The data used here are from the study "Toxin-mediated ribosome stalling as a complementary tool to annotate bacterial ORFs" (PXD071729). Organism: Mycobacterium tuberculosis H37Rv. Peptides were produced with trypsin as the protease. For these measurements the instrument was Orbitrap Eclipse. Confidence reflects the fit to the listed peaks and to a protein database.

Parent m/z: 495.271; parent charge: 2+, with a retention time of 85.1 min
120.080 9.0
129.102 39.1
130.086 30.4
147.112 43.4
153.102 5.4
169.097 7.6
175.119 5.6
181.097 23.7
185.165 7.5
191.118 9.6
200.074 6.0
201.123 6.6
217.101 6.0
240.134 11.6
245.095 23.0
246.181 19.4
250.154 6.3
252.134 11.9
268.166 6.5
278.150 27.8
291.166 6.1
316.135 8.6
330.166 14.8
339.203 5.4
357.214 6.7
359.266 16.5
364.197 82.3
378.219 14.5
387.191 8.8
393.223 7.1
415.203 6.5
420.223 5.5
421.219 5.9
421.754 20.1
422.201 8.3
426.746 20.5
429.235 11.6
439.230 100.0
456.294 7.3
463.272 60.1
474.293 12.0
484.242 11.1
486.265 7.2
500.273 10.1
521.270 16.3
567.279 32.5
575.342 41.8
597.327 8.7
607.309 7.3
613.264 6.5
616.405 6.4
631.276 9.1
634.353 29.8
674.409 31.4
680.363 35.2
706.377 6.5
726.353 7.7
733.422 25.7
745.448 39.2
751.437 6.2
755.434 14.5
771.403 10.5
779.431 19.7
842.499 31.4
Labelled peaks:
463.27  parent-CH4SO^2
147.11  y1
575.34  y5
745.45  y7
129.10  y1-H2O
680.36  b7-CH4SO
567.28  b6-CH4SO
842.50  y8
674.41  y6
130.09  y1-NH3
181.10  b2-CH4SO
245.10  b2
421.75  y8^2
779.43  b8-CH4SO
246.18  y2
359.27  y3
330.17  TDL internal
474.29  y4
252.13  b3-CH4SO
429.24  VTDL internal
484.24  PAVTD internal
631.28  b6
387.19  AVTD internal
597.33  PAVTDL internal
316.14  b3
726.35  b7-H2O
486.27  parent-H2O^2
268.17  PAV internal
613.26  b6-H2O
415.20  b4
217.10  a2
Sequence: M(+15.99)PAVTDLVK (confidence 0.99)
PTMs: oxidation on M1; Theoretical neutral mass: 988.5263 Da; Intensity explained: 56%; Cleavages seen: 8 of 8; From protein: Chaperone protein DnaK (dnaK, P9WMJ9); Protein's organism: Mycobacterium tuberculosis; Observed mass: 988.527 Da; Stretches of unproven order: none